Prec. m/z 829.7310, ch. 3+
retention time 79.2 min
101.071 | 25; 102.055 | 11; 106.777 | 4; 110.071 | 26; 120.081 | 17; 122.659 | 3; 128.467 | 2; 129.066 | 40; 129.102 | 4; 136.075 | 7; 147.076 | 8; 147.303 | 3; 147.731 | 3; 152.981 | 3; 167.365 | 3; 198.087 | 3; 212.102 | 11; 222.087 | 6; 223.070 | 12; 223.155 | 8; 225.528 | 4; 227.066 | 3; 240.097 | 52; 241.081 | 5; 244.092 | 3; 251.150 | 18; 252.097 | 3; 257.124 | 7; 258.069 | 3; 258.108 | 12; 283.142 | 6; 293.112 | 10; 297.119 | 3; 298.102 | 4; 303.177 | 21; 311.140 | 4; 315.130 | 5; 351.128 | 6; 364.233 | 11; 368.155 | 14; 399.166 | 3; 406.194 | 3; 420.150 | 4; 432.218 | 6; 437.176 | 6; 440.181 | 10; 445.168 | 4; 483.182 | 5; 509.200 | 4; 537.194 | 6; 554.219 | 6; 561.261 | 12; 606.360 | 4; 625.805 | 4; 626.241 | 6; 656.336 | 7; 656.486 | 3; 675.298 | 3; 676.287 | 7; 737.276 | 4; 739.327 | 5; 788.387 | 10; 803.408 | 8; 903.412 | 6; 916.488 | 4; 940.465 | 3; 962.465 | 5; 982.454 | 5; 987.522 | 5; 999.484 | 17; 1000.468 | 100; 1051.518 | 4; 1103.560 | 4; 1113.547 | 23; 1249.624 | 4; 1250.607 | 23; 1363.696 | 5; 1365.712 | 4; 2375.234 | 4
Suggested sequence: EQQN(deam)AFYEILHLPN(deam)LNEEQR
Certainty: fairly high, 85%
Close rivals: EQQN(deam)AFYEILHLPNLN(deam)EEQR [very low, 10%]
Elemental formula: C109H163N29O38 | Calculated monoisotopic mass: 2486.1714 Da | Mass error: -0.1 ppm | Bonds covered: 13 of 19 | Protein match: Immunoglobulin G-binding protein A (spa, P38507) | Taxon: Staphylococcus aureus | Measured neutral mass: 2486.171 Da | Order not shown by the fragments: E1-Q2, N4-Y7, E8-I9, Q19-R20
Interpreted peaks for the leading candidate: Imm-Q at 101.07 | a1 at 102.06 | Imm-H at 110.07 | Imm-F at 120.08 | Imm-Y at 136.08 | int(LH-CO) at 223.16 | b2-H2O at 240.10 | b2-NH3 at 241.08 | int(QN(deam)) at 244.09 | int(LH) at 251.15 | int(QQ) at 257.12 | b2 at 258.11 | int(FY-CO) at 283.14 | int(YE) at 293.11 | y2 at 303.18 | int(FY) at 311.14 | int(QN(deam)A) at 315.13 | int(ILH) at 364.23 | b3-H2O at 368.16 | int(YEI) at 406.19 | y3 at 432.22 | int(FYE) at 440.18 | b4-H2O at 483.18 | b5-H2O at 554.22 | y4 at 561.26 | y10++ at 625.81 | y5 at 675.30 | y6 at 788.39 | y13++ at 803.41 | y7 at 903.41 | y8-H2O at 982.45 | y8 at 1000.47 | y17++ at 1051.52 | y9 at 1113.55 | y10 at 1250.61 | y11 at 1363.70

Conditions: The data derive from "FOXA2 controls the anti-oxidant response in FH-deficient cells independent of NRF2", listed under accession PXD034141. The sample under study is from Mus musculus. The study examines how loss of fumarate hydratase (Fh1) and fumarate accumulation remodel chromatin and identifies FOXA2 as a regulator of anti-oxidant genes independent of NRF2. FOXA2 interactors were identified by RIME (rapid immunoprecipitation mass spectrometry of endogenous proteins) in Fh1 floxed control and Fh1-deficient mouse cells, with normal IgG pull-downs as controls, in triplicate. Sample details: strain: Fh1-/- clone 1 cell line; material: cells; genotype: Fh1 knockout; treatment: normal IgG pull-down; time: 48 hours culture; extract: RIME immunoprecipitation, on-bead tryptic digest. The peptides result from digestion with trypsin. Instrument and fragmentation method: Q Exactive HF, HCD.